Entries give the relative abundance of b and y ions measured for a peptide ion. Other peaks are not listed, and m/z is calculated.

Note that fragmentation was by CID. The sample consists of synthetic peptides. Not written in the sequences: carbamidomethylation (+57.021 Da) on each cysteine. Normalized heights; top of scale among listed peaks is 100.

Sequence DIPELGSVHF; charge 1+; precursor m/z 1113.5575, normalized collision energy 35
mz[402.21] = 2 <y3>
mz[455.21] = 2 <b4>
mz[489.25] = 3 <y4>
mz[546.27] = 11 <y5>
mz[568.30] = 3 <b5>
mz[625.32] = 3 <b6>
mz[659.35] = 21 <y6>
mz[712.35] = 4 <b7>
mz[788.39] = 3 <y7>
mz[811.42] = 13 <b8>
mz[885.45] = 100 <y8>
mz[948.48] = 61 <b9>
mz[998.53] = 58 <y9>

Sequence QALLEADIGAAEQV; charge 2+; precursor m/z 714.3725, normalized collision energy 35
mz[246.14] = 9 <y2>
mz[313.19] = 6 <b3>
mz[375.19] = 8 <y3>
mz[426.27] = 9 <b4>
mz[446.22] = 26 <y4>
mz[517.26] = 9 <y5>
mz[555.31] = 31 <b5>
mz[574.28] = 83 <y6>
mz[626.35] = 38 <b6>
mz[687.37] = 55 <y7>
mz[741.38] = 24 <b7>
mz[802.39] = 27 <y8>
mz[854.46] = 100 <b8>
mz[873.43] = 31 <y9>
mz[911.48] = 12 <b9>
mz[982.52] = 60 <b10>
mz[1002.47] = 18 <y10>
mz[1053.56] = 41 <b11>
mz[1115.56] = 5 <y11>
mz[1182.60] = 32 <b12>
mz[1310.66] = 4 <b13>

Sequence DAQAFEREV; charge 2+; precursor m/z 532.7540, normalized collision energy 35
mz[187.07] = 8 <b2>
mz[247.13] = 8 <y2>
mz[315.13] = 33 <b3>
mz[340.17] = 2 <y5^2>
mz[386.17] = 61 <b4>
mz[403.23] = 46 <y3>
mz[409.69] = 7 <b7^2>
mz[439.72] = 57 <y7^2>
mz[474.21] = 100 <b8^2>
mz[475.24] = 29 <y8^2>
mz[662.28] = 17 <b6>
mz[679.34] = 86 <y5>
mz[750.38] = 84 <y6>
mz[818.38] = 28 <b7>
mz[878.44] = 7 <y7>
mz[947.42] = 34 <b8>

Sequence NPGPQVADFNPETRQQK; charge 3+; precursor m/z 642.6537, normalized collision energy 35
mz[212.10] = 4 <b2>
mz[269.12] = 2 <b3>
mz[443.74] = 8 <y7^2>
mz[500.76] = 4 <y8^2>
mz[574.30] = 24 <y9^2>
mz[631.81] = 84 <y10^2>
mz[667.33] = 55 <y11^2>
mz[716.86] = 41 <y12^2>
mz[762.37] = 4 <b14^2>
mz[779.37] = 8 <b8>
mz[780.89] = 8 <y13^2>
mz[826.39] = 2 <b15^2>
mz[829.42] = 100 <y14^2>
mz[857.93] = 55 <y15^2>
mz[886.47] = 6 <y7>
mz[890.42] = 2 <b16^2>
mz[906.46] = 4 <y16^2>
mz[926.44] = 4 <b9>

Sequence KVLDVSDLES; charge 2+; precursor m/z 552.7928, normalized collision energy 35
mz[228.17] = 1 <b2>
mz[235.09] = 6 <y2>
mz[341.25] = 10 <b3>
mz[348.18] = 8 <y3>
mz[435.75] = 14 <b8^2>
mz[456.28] = 10 <b4>
mz[463.20] = 5 <y4>
mz[500.27] = 100 <b9^2>
mz[642.38] = 8 <b6>
mz[649.30] = 5 <y6>
mz[757.41] = 10 <b7>
mz[764.33] = 8 <y7>
mz[870.49] = 28 <b8>
mz[877.41] = 3 <y8>
mz[999.54] = 32 <b9>

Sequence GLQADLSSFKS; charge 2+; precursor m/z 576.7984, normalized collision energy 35
mz[234.14] = 8 <y2>
mz[299.17] = 17 <b3>
mz[370.21] = 17 <b4>
mz[381.21] = 6 <y3>
mz[392.20] = 4 <y7^2>
mz[427.72] = 10 <y8^2>
mz[468.25] = 31 <y4>
mz[485.24] = 33 <b5>
mz[491.75] = 69 <y9^2>
mz[524.28] = 100 <b10^2>
mz[548.29] = 67 <y10^2>
mz[555.28] = 44 <y5>
mz[598.32] = 85 <b6>
mz[668.36] = 17 <y6>
mz[685.35] = 46 <b7>
mz[772.38] = 8 <b8>
mz[783.39] = 19 <y7>
mz[854.43] = 37 <y8>
mz[919.45] = 40 <b9>
mz[982.48] = 15 <y9>
mz[1047.55] = 12 <b10>

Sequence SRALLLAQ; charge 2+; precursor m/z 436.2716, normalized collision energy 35
mz[147.08] = 36 <y1>
mz[218.11] = 48 <y2>
mz[244.14] = 2 <b2>
mz[315.18] = 2 <b3>
mz[327.72] = 1 <b6^2>
mz[331.20] = 28 <y3>
mz[363.24] = 11 <b7^2>
mz[392.76] = 1 <y7^2>
mz[428.26] = 55 <b4>
mz[444.28] = 8 <y4>
mz[541.35] = 41 <b5>
mz[557.37] = 1 <y5>
mz[628.40] = 3 <y6>
mz[654.43] = 81 <b6>
mz[725.47] = 100 <b7>

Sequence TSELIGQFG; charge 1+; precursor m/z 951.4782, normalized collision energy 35
mz[408.19] = 2 <y4>
mz[431.21] = 11 <b4>
mz[521.27] = 13 <y5>
mz[544.30] = 27 <b5>
mz[601.32] = 4 <b6>
mz[634.36] = 11 <y6>
mz[729.38] = 38 <b7>
mz[763.40] = 14 <y7>
mz[850.43] = 1 <y8>
mz[876.45] = 100 <b8>

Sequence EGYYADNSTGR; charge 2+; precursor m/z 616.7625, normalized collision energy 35
mz[175.12] = 1 <y1>
mz[187.07] = 2 <b2>
mz[232.14] = 13 <y2>
mz[333.19] = 18 <y3>
mz[350.13] = 17 <b3>
mz[420.22] = 26 <y4>
mz[442.20] = 23 <y8^2>
mz[513.20] = 10 <b4>
mz[523.73] = 30 <y9^2>
mz[534.26] = 36 <y5>
mz[552.24] = 6 <y10^2>
mz[584.24] = 30 <b5>
mz[649.29] = 100 <y6>
mz[699.26] = 7 <b6>
mz[720.33] = 96 <y7>
mz[813.30] = 2 <b7>
mz[883.39] = 61 <y8>
mz[900.34] = 2 <b8>
mz[1001.38] = 1 <b9>
mz[1046.45] = 4 <y9>
mz[1058.41] = 2 <b10>
mz[1103.48] = 3 <y10>

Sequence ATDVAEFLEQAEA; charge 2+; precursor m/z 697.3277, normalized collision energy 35
mz[219.10] = 7 <y2>
mz[290.13] = 7 <y3>
mz[387.19] = 11 <b4>
mz[418.19] = 29 <y4>
mz[458.22] = 29 <b5>
mz[547.24] = 64 <y5>
mz[587.27] = 96 <b6>
mz[660.32] = 64 <y6>
mz[734.34] = 61 <b7>
mz[807.39] = 79 <y7>
mz[847.42] = 100 <b8>
mz[936.43] = 18 <y8>
mz[976.46] = 68 <b9>
mz[1007.47] = 7 <y9>
mz[1104.52] = 36 <b10>
mz[1106.54] = 11 <y10>
mz[1175.56] = 43 <b11>